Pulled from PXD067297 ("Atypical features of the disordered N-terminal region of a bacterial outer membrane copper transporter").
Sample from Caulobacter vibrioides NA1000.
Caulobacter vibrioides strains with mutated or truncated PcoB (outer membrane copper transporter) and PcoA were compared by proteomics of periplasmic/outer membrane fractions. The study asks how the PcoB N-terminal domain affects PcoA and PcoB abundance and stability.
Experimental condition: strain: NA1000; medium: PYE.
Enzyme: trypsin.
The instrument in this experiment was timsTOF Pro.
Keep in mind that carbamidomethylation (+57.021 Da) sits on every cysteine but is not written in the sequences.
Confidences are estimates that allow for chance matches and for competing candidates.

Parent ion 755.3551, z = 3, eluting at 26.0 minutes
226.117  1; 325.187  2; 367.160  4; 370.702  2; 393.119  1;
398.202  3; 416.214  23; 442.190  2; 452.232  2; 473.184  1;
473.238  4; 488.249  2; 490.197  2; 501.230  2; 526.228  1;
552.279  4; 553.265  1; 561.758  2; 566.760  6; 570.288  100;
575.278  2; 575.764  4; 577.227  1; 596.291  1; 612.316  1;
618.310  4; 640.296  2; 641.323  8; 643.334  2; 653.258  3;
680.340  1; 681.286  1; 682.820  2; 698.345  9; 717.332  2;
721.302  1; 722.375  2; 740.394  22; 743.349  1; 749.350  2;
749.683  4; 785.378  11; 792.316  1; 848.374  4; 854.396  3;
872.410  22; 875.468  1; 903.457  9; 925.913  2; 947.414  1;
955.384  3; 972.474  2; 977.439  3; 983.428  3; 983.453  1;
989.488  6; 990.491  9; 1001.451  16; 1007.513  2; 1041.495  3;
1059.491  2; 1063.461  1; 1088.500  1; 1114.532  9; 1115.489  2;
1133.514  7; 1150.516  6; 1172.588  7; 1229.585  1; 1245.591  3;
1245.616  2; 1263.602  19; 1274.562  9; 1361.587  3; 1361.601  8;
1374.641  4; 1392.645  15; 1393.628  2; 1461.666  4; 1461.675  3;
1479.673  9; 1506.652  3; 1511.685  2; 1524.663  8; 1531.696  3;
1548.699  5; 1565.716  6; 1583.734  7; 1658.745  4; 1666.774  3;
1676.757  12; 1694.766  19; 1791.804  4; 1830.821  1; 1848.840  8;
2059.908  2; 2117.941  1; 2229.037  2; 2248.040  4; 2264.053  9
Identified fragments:
b_2-H2O	226.117
int(PQV)	325.187
int(PGPD)	367.160
b_7^2+	370.702
b_4-H2O	398.202
b_4	416.214
b_8^2+	452.232
y_5	473.238
int(PQVY)	488.249
int(SCLE)	490.197
y_10^2+	501.230
y_6-H2O	552.279
y_6-NH3	553.265
b_10-H2O^2+	566.760
y_6	570.288
int(PQVYS)	575.278
b_10^2+	575.764
b_6	641.323
y_7-H2O	680.340
y_7	698.345
b_7-H2O	722.375
b_7	740.394
precursor-H2O^3+	749.350
precursor-NH3^3+	749.683
y_8	785.378
y_9-H2O	854.396
y_9	872.410
b_8	903.457
b_9-H2O	972.474
y_10-H2O	983.453
b_9	990.491
y_10	1001.451
y_11	1114.532
b_10	1150.516
b_11-H2O	1245.591
b_11	1263.602
y_12	1274.562
y_13	1361.601
b_12-H2O	1374.641
b_12	1392.645
b_13-H2O	1461.666
b_13	1479.673
y_14-H2O	1506.652
y_14	1524.663
b_14-H2O	1548.699
a_15	1666.774
b_15-H2O	1676.757
b_15	1694.766
b_16	1791.804
b_17-H2O	1830.821
b_17	1848.840
b_20	2117.941
precursor	2264.053
Best hit: KDTAPQVYSCLESSQPGPDGK
Confidence: 0.99
Chemical formula: C95H150N26O36S
Theoretical neutral mass: 2263.0427 Da
Mass error: +0.4 ppm
Explained intensity: 79%
Bonds covered: 14 of 20
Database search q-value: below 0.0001
Precursor neutral mass: 2263.043 Da